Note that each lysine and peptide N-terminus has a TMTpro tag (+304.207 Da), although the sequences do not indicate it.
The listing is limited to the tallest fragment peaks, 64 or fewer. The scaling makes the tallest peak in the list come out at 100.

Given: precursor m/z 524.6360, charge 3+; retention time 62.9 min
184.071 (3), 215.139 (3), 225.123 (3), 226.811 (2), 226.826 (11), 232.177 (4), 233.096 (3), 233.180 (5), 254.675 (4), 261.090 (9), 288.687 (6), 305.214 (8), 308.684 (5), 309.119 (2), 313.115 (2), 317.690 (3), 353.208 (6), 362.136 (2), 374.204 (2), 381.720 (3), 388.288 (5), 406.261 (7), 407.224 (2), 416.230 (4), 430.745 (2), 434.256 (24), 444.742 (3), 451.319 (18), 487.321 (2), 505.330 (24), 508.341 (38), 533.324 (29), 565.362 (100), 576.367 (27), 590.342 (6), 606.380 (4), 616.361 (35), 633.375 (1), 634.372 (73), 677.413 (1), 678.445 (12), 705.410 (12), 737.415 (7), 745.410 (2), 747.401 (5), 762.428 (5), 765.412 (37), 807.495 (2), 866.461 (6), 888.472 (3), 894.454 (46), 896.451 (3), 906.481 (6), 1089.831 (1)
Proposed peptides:
  EVTMELGGK (secure, 99%)
PTMs: only the fixed ones; Molecular formula: C56[13C]14H120N12[15N]4O21S; Calculated monoisotopic mass: 1570.8886 Da; Precursor mass error: -1.5 ppm; Precursor neutral mass: 1570.886 Da; Residues the ladder does not order: none
Peak annotations:
184.071 (3) none, 215.139 (3) none, 225.123 (3) none, 226.811 (2) none, 226.826 (11) none, 232.177 (4) none, 233.096 (3) int. TM, 233.180 (5) none, 254.675 (4) y2(2+), 261.090 (9) int. ME, 288.687 (6) none, 305.214 (8) intact tag, 308.684 (5) none, 309.119 (2) none, 313.115 (2) none, 317.690 (3) none, 353.208 (6) none, 362.136 (2) int. TME, 374.204 (2) none, 381.720 (3) none, 388.288 (5) none, 406.261 (7) a1, 407.224 (2) none, 416.230 (4) none, 430.745 (2) none, 434.256 (24) b1, 444.742 (3) none, 451.319 (18) y1, 487.321 (2) none, 505.330 (24) a2, 508.341 (38) y2, 533.324 (29) b2, 565.362 (100) y3, 576.367 (27) none, 590.342 (6) none, 606.380 (4) a3, 616.361 (35) b3-H2O, 633.375 (1) none, 634.372 (73) b3, 677.413 (1) none, 678.445 (12) y4, 705.410 (12) none, 737.415 (7) a4, 745.410 (2) none, 747.401 (5) b4-H2O, 762.428 (5) none, 765.412 (37) b4, 807.495 (2) y5, 866.461 (6) a5, 888.472 (3) none, 894.454 (46) b5, 896.451 (3) none, 906.481 (6) none, 1089.831 (1) none

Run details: Peptides were generated by digestion with trypsin. Mass spectrometer: Orbitrap Fusion Lumos.